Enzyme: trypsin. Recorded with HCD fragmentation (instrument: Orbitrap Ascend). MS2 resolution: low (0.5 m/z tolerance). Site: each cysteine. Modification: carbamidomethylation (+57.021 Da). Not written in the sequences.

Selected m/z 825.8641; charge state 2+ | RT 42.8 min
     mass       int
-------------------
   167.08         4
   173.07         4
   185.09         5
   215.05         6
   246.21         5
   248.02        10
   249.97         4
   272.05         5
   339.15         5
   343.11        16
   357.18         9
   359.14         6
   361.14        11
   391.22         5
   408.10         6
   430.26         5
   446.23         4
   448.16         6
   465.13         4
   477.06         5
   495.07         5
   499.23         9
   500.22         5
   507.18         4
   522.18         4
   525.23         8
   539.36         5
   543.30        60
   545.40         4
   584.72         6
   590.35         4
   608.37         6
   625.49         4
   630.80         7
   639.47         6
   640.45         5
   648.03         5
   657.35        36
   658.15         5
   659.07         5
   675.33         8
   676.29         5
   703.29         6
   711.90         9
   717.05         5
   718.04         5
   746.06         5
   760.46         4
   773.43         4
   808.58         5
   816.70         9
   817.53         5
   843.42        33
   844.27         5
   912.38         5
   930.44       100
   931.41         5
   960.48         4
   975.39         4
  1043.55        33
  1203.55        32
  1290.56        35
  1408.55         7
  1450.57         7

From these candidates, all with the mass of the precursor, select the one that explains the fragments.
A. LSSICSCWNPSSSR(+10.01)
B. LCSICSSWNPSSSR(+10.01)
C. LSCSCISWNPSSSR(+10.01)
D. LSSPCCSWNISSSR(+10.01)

Answer C: LSCSCISWNPSSSR(+10.01). Matched b and y fragment ions: 12 for A, 11 for B, 17 for C and 7 for D.

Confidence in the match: 0.99
Ion assignments: 167.08 y1-H2O; 173.07 a2; 185.09 y1; 272.05 y2; 343.11 b3-H2O; 359.14 y3; 361.14 b3; 430.26 b4-H2O; 446.23 y4; 448.16 b4; 525.23 y5-H2O; 543.30 y5; 590.35 b5-H2O; 608.37 b5; 657.35 y6; 703.29 b6-H2O; 816.70 prec-H2O++; 843.42 y7; 844.27 y7 M+1; 912.38 y8-H2O; 930.44 y8; 931.41 y8 M+1; 1043.55 y9; 1203.55 y10; 1290.56 y11; 1450.57 y12